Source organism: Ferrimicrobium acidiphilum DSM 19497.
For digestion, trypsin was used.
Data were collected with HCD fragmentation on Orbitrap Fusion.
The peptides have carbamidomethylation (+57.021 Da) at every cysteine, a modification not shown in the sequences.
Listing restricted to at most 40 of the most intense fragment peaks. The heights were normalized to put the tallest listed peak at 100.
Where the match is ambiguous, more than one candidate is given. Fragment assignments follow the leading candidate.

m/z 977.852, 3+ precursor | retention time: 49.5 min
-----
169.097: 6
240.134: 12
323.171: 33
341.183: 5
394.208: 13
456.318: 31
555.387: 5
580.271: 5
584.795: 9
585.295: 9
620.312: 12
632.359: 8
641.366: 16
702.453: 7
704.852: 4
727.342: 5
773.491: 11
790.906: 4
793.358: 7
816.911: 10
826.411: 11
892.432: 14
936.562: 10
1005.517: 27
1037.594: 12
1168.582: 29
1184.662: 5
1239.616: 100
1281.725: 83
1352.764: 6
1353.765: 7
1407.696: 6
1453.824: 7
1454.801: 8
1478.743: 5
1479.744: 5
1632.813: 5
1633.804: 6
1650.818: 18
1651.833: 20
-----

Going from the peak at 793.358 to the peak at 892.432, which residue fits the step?
The match is valine (V): gap 99.074, residue mass 99.068.

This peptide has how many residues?
The peptide is 28 residues long.

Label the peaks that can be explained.
1239.616	b(12)
1281.725	y(11)
456.318	y(4)
1168.582	b(11)
1005.517	b(10)
1651.833	b(17) iso1
1650.818	b(17)
641.366	y(11)++
892.432	b(9)
620.312	b(12)++
1037.594	y(9)
240.134	int APA
773.491	y(7)
816.911	b(17)-H2O++
936.562	y(8)
585.295	b(11)++ iso1
584.795	b(11)++
632.359	y(11)-H2O++
793.358	b(8)
702.453	y(6)
1353.765	y(12) iso1
1352.764	y(12)
169.097	int AP
1407.696	b(14)
1633.804	b(17)-NH3
1479.744	b(15) iso1
1632.813	b(17)-H2O
727.342	int PFTYAF
1478.743	b(15)
1184.662	y(10)
555.387	y(5)
341.183	int PAAT

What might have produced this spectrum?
{"[-17.0265]-QPGGYVAHVLYAPAATAPFTYAFVPVIK": "very high"}